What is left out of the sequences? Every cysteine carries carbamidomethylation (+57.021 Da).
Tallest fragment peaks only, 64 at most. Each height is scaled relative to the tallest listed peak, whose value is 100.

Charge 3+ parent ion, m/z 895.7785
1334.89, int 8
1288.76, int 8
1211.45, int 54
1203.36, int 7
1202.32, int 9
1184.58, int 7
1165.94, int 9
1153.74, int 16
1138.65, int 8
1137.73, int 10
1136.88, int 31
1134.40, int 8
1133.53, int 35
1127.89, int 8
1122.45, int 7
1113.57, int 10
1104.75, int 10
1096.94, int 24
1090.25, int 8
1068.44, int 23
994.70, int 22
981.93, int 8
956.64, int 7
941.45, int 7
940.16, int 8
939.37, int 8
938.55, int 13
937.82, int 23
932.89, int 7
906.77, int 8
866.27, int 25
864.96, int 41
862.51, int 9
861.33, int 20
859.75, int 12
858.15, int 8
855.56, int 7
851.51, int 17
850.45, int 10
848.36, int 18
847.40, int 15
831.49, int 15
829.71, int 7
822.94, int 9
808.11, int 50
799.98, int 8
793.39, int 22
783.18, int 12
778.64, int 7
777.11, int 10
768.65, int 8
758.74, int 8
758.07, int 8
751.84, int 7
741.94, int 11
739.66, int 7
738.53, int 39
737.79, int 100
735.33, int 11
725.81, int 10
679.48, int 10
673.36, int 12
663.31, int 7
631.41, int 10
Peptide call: TYDNGFLFIHTDKPVYTPDQSVK
ID confidence: almost certain, 99%
Alternative assignments: none
Mods: none; Molecular formula: C124H181N29O38; Error: +0.5 ppm; Matched intensity: 31%; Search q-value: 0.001; Source protein: Complement C5 (C5, P01031); Residues: 120-142; Specificity: one end was not made by the enzyme; Residues whose order the peaks leave open: T1-Y2, L7-I9, H10-D12, P14-Y16, P18-K23
Annotation: 673.36 is y6 | 1133.53 is y10 | 631.41 is y11^2+ | 808.11 is y14^2+ | 994.70 is y17^2+ | 1068.44 is y18^2+ | 1096.94 is y19^2+ | 1153.74 is y20^2+ | 1211.45 is y21^2+ | 777.11 is b13^2+ | 956.64 is b16^2+ | 855.56 is y15-18^2+ | 793.39 is b7-18 | 941.45 is b8-17 | 1134.40 is y10 isotope

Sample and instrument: Derived from Homo sapiens. Experimental condition: material: blood plasma, immunodepleted of 14 abundant proteins. The proteins had been digested by trypsin. Acquisition details: instrument LTQ Orbitrap Elite, fragmentation CID. Fragment tolerance: 0.5 m/z.